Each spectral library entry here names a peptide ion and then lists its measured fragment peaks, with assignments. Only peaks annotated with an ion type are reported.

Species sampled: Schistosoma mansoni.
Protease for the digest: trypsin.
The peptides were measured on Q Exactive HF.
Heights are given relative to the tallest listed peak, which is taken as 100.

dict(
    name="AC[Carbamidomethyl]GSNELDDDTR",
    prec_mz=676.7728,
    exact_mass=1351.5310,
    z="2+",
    peak_list=[(204.08, 8, "a2"), (232.07, 16, "b2"), (276.17, 54, "y2"), (506.22, 15, "y4"), (621.24, 13, "y5"), (734.33, 41, "y6"), (863.37, 12, "y7"), (977.42, 13, "y8"), (1064.44, 18, "y9"), (1121.46, 100, "y10")]
)
How sure: confident

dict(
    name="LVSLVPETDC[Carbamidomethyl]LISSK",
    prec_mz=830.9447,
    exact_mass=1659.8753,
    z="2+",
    peak_list=[(129.10, 4, "y1-H2O"), (147.11, 2, "y1"), (173.13, 2, "int SL-CO"), (185.16, 17, "a2"), (199.18, 6, "int LI-CO"), (201.12, 14, "int SL"), (213.16, 10, "b2"), (227.10, 2, "int PE"), (227.17, 2, "int LI"), (282.18, 24, "b3-H2O"), (300.19, 28, "b3"), (321.18, 2, "y3"), (328.15, 2, "int PET"), (395.26, 16, "b4-H2O"), (399.26, 6, "int VSLV"), (413.27, 10, "b4"), (434.26, 1, "y4"), (443.18, 7, "int PETD"), (575.28, 2, "y10^2+"), (603.21, 2, "int PETDC[Carbamidomethyl]"), (707.38, 8, "y6"), (716.29, 19, "int PETDC[Carbamidomethyl]L"), (923.45, 4, "y8"), (1131.53, 5, "y10-H2O"), (1149.54, 100, "y10"), (1448.74, 3, "y13")]
)
How sure: confident

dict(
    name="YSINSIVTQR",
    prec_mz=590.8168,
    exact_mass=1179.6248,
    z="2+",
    peak_list=[(84.04, 2, "Imm-Q-NH3"), (86.10, 77, "Imm-L/I"), (136.08, 38, "Imm-Y"), (158.09, 2, "y1-NH3"), (173.13, 11, "int SI-CO"), (175.12, 13, "y1"), (200.14, 2, "int IN-CO"), (201.12, 7, "int SI"), (223.11, 15, "a2"), (228.13, 3, "int IN"), (233.09, 8, "b2-H2O"), (251.10, 11, "b2"), (286.15, 2, "y2-NH3"), (297.16, 2, "int SIN-H2O"), (303.18, 2, "y2"), (315.17, 8, "int SIN"), (346.18, 2, "b3-H2O"), (404.22, 13, "y3"), (503.29, 34, "y4"), (616.38, 21, "y5"), (685.40, 2, "y6-H2O"), (703.41, 44, "y6"), (799.44, 5, "y7-H2O"), (800.43, 15, "y7-NH3"), (817.45, 100, "y7"), (913.51, 5, "y8-NH3"), (930.54, 25, "y8"), (1000.55, 4, "y9-NH3"), (1017.57, 22, "y9")]
)
How sure: confident

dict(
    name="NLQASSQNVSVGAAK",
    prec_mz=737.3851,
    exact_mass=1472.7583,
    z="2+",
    peak_list=[(129.10, 31, "y1-H2O"), (200.10, 9, "int QA"), (200.14, 69, "a2"), (218.15, 11, "y2"), (228.13, 43, "b2"), (338.18, 13, "b3-H2O"), (339.17, 17, "b3-NH3"), (346.21, 24, "y4"), (356.19, 35, "b3"), (427.23, 10, "b4"), (445.27, 11, "y5"), (532.31, 30, "y6"), (745.41, 20, "y8"), (873.48, 17, "y9"), (960.52, 17, "y10"), (1047.54, 60, "y11"), (1118.58, 100, "y12"), (1229.61, 23, "y13-NH3")]
)
How sure: confident